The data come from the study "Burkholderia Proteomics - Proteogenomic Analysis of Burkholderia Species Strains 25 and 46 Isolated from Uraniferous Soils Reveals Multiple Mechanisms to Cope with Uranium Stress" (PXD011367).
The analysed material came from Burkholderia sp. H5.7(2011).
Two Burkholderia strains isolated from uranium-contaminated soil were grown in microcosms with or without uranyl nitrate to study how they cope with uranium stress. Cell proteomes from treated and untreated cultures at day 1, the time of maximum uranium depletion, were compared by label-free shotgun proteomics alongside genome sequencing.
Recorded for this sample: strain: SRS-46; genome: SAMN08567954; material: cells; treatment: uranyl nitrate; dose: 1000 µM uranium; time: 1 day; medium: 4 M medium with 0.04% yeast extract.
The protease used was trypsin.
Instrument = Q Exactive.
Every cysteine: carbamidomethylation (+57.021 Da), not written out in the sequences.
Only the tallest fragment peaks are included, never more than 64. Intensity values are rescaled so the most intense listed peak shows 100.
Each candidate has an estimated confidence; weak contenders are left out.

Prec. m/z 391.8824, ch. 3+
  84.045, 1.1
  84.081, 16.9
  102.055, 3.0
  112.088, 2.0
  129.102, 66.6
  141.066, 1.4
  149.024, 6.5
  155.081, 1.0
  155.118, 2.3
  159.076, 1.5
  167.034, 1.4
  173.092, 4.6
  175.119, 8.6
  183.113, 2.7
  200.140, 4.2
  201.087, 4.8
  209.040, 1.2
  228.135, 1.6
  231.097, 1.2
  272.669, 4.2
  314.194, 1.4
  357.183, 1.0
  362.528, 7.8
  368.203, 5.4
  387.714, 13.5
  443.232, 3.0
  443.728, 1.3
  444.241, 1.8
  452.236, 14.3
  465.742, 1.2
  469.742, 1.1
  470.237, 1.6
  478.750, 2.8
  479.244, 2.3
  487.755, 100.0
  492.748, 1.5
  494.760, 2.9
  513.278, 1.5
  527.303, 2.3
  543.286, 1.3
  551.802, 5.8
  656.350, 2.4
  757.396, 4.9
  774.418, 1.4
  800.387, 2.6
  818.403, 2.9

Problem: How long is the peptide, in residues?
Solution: It contains 10 residues.

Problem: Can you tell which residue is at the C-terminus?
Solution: Arginine (R)

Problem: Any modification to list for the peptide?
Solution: Nope.

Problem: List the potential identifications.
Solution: {"AKAETENVRR": "confident"}

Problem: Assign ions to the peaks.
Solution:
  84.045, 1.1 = imm E-H2O
  84.081, 16.9 = imm K-NH3
  102.055, 3.0 = imm E
  112.088, 2.0 = imm R-NH3
  129.102, 66.6 = ?
  141.066, 1.4 = ?
  149.024, 6.5 = ?
  155.081, 1.0 = ?
  155.118, 2.3 = ?
  159.076, 1.5 = ?
  167.034, 1.4 = ?
  173.092, 4.6 = int AE-CO
  175.119, 8.6 = y1
  183.113, 2.7 = b2-NH3
  200.140, 4.2 = b2
  201.087, 4.8 = int AE
  209.040, 1.2 = ?
  228.135, 1.6 = ?
  231.097, 1.2 = int ET
  272.669, 4.2 = y4²⁺
  314.194, 1.4 = y2-NH3
  357.183, 1.0 = ?
  362.528, 7.8 = ?
  368.203, 5.4 = y9³⁺
  387.714, 13.5 = y6²⁺
  443.232, 3.0 = y7-H2O²⁺
  443.728, 1.3 = ?
  444.241, 1.8 = ?
  452.236, 14.3 = y7²⁺
  465.742, 1.2 = ?
  469.742, 1.1 = ?
  470.237, 1.6 = ?
  478.750, 2.8 = y8-H2O²⁺
  479.244, 2.3 = y8-NH3²⁺
  487.755, 100.0 = y8²⁺
  492.748, 1.5 = ?
  494.760, 2.9 = ?
  513.278, 1.5 = ?
  527.303, 2.3 = y4-NH3
  543.286, 1.3 = y9-NH3²⁺
  551.802, 5.8 = y9²⁺
  656.350, 2.4 = y5-NH3
  757.396, 4.9 = y6-NH3
  774.418, 1.4 = y6
  800.387, 2.6 = ?
  818.403, 2.9 = ?